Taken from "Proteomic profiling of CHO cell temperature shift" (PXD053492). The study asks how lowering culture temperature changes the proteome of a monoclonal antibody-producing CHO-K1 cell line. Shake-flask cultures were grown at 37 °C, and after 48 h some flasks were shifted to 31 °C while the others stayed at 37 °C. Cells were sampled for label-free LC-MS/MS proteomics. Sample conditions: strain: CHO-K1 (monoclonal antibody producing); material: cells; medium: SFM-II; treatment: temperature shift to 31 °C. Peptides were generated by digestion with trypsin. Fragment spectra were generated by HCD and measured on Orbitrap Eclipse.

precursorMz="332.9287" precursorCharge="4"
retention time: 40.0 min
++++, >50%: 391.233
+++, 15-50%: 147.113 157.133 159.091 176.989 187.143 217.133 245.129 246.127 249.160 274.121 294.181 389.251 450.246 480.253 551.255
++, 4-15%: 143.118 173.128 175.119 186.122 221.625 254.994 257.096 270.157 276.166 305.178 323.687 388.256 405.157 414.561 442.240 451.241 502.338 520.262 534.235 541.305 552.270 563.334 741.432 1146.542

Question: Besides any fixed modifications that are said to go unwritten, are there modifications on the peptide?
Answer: No, none.

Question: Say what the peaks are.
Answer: y1 +K at 147.113, y3 +TG at 305.178, y4 +H at 442.240, y4^2 at 221.625, y5 +V at 541.305, y7 +SL at 741.432, y11^3 at 414.561, y2-18 at 186.122, y9-17^2 at 520.262, imm W at 159.091

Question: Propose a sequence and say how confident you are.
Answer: SGKWESLVHTGK - firm